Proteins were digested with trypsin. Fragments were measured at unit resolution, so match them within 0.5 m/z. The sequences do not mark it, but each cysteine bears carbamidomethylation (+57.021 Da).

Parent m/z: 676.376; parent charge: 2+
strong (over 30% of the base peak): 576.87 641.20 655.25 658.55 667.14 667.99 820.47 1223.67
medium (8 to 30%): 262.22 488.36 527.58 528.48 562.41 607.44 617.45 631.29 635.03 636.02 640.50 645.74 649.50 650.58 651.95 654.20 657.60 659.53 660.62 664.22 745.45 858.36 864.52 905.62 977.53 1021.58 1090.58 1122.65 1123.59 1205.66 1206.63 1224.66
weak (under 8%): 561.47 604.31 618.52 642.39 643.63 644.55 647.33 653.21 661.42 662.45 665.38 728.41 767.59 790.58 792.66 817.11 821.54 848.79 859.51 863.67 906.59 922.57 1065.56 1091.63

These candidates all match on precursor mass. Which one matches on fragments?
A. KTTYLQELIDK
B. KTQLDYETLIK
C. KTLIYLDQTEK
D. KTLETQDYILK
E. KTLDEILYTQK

Answer: A, KTTYLQELIDK. Matched b and y ions: 14 for A, 4 for B, 5 for C, 4 for D and 6 for E.

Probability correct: 0.99
Annotation:
262.22  y2
488.36  y4
607.44  b5
617.45  y5
667.14  p-18^2+
728.41  y6-17
745.45  y6
858.36  y7
859.51  y7 M+1
864.52  b7
977.53  b8
1021.58  y8
1090.58  b9
1091.63  b9 M+1
1122.65  y9
1123.59  y9 M+1
1205.66  b10
1223.67  y10
1224.66  y10 M+1